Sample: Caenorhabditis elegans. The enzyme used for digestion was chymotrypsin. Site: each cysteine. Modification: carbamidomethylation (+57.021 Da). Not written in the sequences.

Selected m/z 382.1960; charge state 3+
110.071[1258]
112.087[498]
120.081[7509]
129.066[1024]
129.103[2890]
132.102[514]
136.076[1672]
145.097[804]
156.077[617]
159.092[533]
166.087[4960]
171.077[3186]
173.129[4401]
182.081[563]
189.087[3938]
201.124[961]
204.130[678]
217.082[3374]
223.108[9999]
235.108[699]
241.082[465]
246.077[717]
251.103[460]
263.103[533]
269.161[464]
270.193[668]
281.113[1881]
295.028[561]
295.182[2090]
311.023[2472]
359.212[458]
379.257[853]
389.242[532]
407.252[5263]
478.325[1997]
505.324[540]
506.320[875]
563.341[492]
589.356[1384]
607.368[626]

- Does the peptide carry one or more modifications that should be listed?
  No, none to report.

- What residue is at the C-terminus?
  Phenylalanine (F)

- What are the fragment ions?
  166.087 [y1], 281.113 [y2], 270.193 [b2], 407.252 [b3], 204.130 [b3²⁺], 506.320 [b4], 607.368 [b5], 263.103 [y2-H2O], 389.242 [b3-H2O], 589.356 [b5-H2O], 295.182 [b5-H2O²⁺], 359.212 [b6-H2O²⁺], 379.257 [a3], 478.325 [a4], 173.129 [int(VT-CO)], 201.124 [int(VT)], 110.071 [imm H], 112.087 [imm R-NH3], 120.081 [imm F]

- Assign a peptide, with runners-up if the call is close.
  RIHVTQEDF, 99%

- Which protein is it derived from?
  26S proteasome regulatory subunit 8 (rpt-6, Q9XTT9), residues 385 to 393; it is shared, with other genes numbering 1.